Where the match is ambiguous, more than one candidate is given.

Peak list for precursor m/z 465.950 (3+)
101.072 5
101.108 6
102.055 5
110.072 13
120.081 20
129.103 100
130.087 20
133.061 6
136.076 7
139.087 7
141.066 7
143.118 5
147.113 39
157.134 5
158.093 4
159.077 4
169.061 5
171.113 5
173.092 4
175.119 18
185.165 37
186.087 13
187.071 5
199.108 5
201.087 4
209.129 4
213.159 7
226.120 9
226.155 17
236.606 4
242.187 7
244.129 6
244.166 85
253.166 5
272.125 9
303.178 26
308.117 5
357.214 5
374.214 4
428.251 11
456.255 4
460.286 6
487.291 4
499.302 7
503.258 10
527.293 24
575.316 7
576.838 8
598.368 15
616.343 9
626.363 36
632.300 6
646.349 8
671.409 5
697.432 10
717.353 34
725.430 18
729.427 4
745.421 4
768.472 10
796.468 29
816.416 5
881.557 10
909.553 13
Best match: LRDAAVVALKDPK - 99%
PTMs: none
Share of listed intensity explained: 57%
Bond coverage: 8 of 12
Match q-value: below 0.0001
Protein match: Tripartite tricarboxylate transporter family receptor (L490_3873, A0ABR4RAC9)
Position in protein: 272-284
Species: Bordetella bronchiseptica
Stretches of unproven order: L1-A4, K10-D11
Fragment ions: 147.113 y1; 244.166 y2; 487.291 y4; 671.409 y6; 456.255 b4; 527.293 b5; 626.363 b6; 725.430 b7; 796.468 b8; 909.553 b9; 576.838 b11^2; 129.103 y1-18; 130.087 y1-17; 226.155 y2-18; 253.166 b2-17; 499.302 a5; 598.368 a6; 697.432 a7; 768.472 a8; 881.557 a9; 357.214 int. LKD; 428.251 int. ALKD; 101.108 imm(K)

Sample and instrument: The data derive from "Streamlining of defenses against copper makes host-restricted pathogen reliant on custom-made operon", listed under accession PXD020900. Species of origin: Bordetella bronchiseptica. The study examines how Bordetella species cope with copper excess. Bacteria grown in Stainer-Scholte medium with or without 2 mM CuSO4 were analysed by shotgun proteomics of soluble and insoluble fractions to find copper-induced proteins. Sample conditions: material: cells; medium: Stainer-Scholte medium. The protein sample was treated with trypsin for digestion. The spectra were recorded on Q Exactive.